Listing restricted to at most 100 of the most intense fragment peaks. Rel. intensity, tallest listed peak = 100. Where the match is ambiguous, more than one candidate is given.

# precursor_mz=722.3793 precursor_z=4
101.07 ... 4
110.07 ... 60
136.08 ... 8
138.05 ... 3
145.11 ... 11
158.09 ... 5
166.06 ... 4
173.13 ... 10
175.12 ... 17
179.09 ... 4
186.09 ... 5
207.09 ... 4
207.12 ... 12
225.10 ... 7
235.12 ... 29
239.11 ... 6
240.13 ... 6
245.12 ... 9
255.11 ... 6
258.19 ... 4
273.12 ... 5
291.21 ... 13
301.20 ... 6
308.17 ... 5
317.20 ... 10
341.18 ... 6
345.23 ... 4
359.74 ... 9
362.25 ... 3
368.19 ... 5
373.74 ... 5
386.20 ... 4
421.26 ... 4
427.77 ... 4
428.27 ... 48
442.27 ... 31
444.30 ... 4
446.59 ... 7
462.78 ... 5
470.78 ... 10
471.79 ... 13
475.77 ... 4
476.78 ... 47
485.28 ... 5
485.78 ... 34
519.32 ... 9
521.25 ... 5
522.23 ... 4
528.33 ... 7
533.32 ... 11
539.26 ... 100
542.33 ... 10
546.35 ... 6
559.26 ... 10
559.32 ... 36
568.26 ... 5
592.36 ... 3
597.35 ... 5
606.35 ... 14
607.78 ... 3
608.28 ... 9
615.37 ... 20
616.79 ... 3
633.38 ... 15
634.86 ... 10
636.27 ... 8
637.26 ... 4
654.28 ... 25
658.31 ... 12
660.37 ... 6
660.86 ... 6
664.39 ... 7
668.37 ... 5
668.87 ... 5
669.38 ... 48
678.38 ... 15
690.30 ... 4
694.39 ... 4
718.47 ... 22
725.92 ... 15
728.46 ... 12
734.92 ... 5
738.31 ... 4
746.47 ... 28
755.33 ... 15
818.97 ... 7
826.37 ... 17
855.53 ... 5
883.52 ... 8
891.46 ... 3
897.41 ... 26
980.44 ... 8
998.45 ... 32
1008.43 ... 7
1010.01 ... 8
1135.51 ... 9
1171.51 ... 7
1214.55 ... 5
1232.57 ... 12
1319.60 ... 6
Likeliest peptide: [iTRAQ4plex]-K[iTRAQ4plex]ESIHSIQGSIVSPHTAATN[Deamidated]GGYSR
Match probability: 99%
Modifications: an iTRAQ 4-plex tag on the N-terminus, an iTRAQ 4-plex tag on K1 and deamidation on N20 | Chemical formula: C118[13C]6H200N36[15N]2O41 | Monoisotopic mass: 2885.4875 Da | Intensity explained: 73% | Backbone bonds with an ion: 20 of 24 | From protein: Cilia- and flagella-associated protein 276 (Cfap276, Q9DAD0) | Position in protein: 135-159 | Organism: Mus musculus | Residues the ladder does not order: K1-E2, G21-S24
Marked peaks: 101.07 [imm Q] | 110.07 [imm H] | 136.08 [imm Y] | 145.11 [intact tag] | 158.09 [y1-NH3] | 175.12 [y1] | 186.09 [int. QG] | 207.09 [int. HS-H2O] | 207.12 [int. PH-CO] | 225.10 [int. HS] | 235.12 [int. PH] | 239.11 [int. HT] | 245.12 [y2-NH3] | 255.11 [int. QGS-H2O] | 273.12 [int. QGS] | 317.20 [b3^2+] | 373.74 [b4^2+] | 386.20 [int. SIQG] | 442.27 [b5^2+] | 476.78 [b6-H2O^2+] | 485.78 [b6^2+] | 521.25 [y5-H2O] | 522.23 [y5-NH3] | 533.32 [b7-H2O^2+] | 539.26 [y5] | 542.33 [b7^2+] | 546.35 [b2] | 559.26 [y11-H2O^2+] | 568.26 [y11^2+] | 597.35 [b8-H2O^2+] | 606.35 [b8^2+] | 607.78 [y12-H2O^2+] | 615.37 [b3-H2O] | 616.79 [y12^2+] | 633.38 [b3] | 634.86 [b9^2+] | 636.27 [y6-H2O] | 637.26 [y6-NH3] | 654.28 [y6] | 669.38 [b10-H2O^2+] | 678.38 [b10^2+] | 718.47 [a4] | 725.92 [b11-H2O^2+] | 728.46 [b4-H2O] | 734.92 [b11^2+] | 738.31 [y7-NH3] | 746.47 [b4] | 755.33 [y7] | 818.97 [b13-H2O^2+] | 826.37 [y8] | 855.53 [a5] | 883.52 [b5] | 897.41 [y9] | 980.44 [y10-H2O] | 998.45 [y10] | 1135.51 [y11] | 1214.55 [y12-H2O] | 1232.57 [y12] | 1319.60 [y13]

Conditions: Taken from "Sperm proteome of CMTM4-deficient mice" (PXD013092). Species sampled: Mus musculus. Conditions of this sample: material: sperm; itraq mix: Cmtm4 knockout and wild type. enzyme=trypsin. Data were collected on Q Exactive.